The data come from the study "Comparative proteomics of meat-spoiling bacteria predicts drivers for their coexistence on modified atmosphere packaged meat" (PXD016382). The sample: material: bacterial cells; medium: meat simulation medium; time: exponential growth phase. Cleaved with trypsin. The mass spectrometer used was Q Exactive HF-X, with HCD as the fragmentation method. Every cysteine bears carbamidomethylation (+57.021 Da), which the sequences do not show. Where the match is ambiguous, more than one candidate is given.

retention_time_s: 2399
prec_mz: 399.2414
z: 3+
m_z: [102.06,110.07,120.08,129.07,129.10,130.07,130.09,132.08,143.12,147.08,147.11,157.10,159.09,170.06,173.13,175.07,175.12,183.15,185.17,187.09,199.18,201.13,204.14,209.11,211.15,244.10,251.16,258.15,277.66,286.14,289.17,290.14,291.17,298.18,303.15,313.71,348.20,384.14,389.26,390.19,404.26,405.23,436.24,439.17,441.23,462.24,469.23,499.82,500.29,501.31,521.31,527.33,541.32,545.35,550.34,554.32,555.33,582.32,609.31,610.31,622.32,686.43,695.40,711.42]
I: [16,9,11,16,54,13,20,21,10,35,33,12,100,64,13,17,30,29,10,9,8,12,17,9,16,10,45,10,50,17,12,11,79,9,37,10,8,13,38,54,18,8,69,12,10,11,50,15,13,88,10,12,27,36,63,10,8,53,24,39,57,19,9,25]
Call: IM[Oxidation]HAILPISGK
Posterior probability: 0.99
Competing matches: -
PTMs: oxidation on M2 | Molecular formula: C54H94N14O14S | Monoisotopic mass: 1194.6795 Da | Precursor error: +19.1 ppm | Bonds covered: 7 of 10 | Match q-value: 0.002 | Order not shown by the fragments: I1-A4
Identified fragments: {"y5": 501.31, "y3": 291.17, "y1-H2O": 129.10, "b5": 582.32, "b4": 469.23, "y5 2+": 251.16, "y1": 147.11, "y1-NH3": 130.09, "y4": 404.26, "y2": 204.14, "a4": 441.23, "a5": 554.32, "int(ISG)": 258.15, "int(PIS)": 298.18, "b6": 695.40, "immonium H": 110.07, "b6 2+": 348.20}